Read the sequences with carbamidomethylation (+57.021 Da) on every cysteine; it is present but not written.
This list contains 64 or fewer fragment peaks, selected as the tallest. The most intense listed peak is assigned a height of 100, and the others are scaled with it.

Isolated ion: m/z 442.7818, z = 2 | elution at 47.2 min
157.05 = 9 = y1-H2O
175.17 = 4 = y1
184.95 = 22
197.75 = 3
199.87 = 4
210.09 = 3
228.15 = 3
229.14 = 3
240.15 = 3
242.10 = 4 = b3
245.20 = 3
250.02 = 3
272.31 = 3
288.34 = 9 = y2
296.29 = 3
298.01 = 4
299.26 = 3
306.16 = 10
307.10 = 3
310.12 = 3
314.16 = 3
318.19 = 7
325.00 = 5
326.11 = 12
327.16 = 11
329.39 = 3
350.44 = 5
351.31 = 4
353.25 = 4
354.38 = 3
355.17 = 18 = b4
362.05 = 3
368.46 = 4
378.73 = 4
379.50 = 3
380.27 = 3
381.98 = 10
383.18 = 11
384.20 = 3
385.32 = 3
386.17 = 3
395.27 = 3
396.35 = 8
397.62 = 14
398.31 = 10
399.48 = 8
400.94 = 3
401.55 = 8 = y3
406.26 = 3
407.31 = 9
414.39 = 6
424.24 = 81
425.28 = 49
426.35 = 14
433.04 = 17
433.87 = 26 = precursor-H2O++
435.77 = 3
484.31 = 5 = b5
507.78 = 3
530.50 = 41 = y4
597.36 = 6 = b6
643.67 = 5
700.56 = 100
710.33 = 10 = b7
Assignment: GALLELIR
Probability: 0.99
Next best: none
Modifications: none; Formula: C40H73N11O11; Calculated mass: 883.5491 Da; Precursor error: -0.1 ppm; Intensity explained: 21%; Backbone bonds with an ion: 5 of 7; Taxon: Trypanosoma brucei; Measured neutral mass: 883.549 Da; Stretches of unproven order: G1-L3

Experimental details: In terms of species, the sample is from Trypanosoma brucei. The study characterises the Trypanosoma brucei ER-associated mRNA-binding protein ERBP1. Proteins co-purifying with TAP-tagged ERBP1 from bloodstream-form cells were identified by LC-MS in three independent experiments, with TAP-GFP cell lines as control. Sample details: material: bloodstream-form cells, affinity-purified protein complexes; extract: tandem affinity purification eluate. Cleaved with trypsin. These are CID spectra acquired on LTQ Orbitrap. Fragment tolerance: 0.5 m/z.